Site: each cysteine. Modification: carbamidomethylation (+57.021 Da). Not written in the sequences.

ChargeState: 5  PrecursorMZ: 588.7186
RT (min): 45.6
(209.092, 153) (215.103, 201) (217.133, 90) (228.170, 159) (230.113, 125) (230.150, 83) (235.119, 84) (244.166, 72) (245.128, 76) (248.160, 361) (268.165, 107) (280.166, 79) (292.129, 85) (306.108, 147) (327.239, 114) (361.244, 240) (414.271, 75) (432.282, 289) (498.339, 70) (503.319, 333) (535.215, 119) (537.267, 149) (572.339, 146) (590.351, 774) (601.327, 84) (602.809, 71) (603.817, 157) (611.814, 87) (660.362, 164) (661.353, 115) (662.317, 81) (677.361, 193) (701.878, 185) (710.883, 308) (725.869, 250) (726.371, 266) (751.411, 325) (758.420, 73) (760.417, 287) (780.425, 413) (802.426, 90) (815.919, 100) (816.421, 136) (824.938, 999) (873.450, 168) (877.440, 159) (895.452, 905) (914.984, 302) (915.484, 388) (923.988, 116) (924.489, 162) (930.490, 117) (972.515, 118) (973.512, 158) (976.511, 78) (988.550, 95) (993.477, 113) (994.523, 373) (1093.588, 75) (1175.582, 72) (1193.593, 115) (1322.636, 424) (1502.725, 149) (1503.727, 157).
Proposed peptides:
* VVKPFTDANPHITVEPTVVDW[Trp->Kynurenin]SAALTK	good, 90%
Molecular formula: C134H211N33O41
Monoisotopic mass: 2938.5440 Da
Backbone bonds with an ion: 16 of 26
Protein match: Extracellular solute-binding protein family 1 (Cthe_1020, A3DE73)
Organism: Acetivibrio thermocellus
Neutral mass: 2938.557 Da
Order not fixed by the main ion series: V1-K3, P4-N9, P10-H11, P16-T17, T26-K27
Matched peaks: VD internal = 215.10, PF-CO internal = 217.13, VK internal = 228.17, SAA internal = 230.11, y2-H2O = 230.15, PH internal = 235.12, PF internal = 245.13, y2 = 248.16, DW[Trp->Kynurenin] internal = 306.11, b3 = 327.24, y3 = 361.24, y4-H2O = 414.27, y4 = 432.28, y5 = 503.32, y6-H2O = 572.34, y6 = 590.35, b11++ = 603.82, b12++ = 660.36, PHITVE internal = 677.36, b13-H2O++ = 701.88, b13++ = 710.88, b14-H2O++ = 751.41, b14++ = 760.42, y7 = 780.43, b15-NH3++ = 816.42, b15++ = 824.94, y8-H2O = 877.44, y8 = 895.45, b17-H2O++ = 914.98, b17-H2O++ M+1 = 915.48, b17++ = 923.99, b17++ M+1 = 924.49, b9 = 972.52, y9-H2O = 976.51, y9 = 994.52, y10 = 1093.59

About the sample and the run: Enzyme: trypsin. MS2 spectra: HCD, acquired on Q Exactive.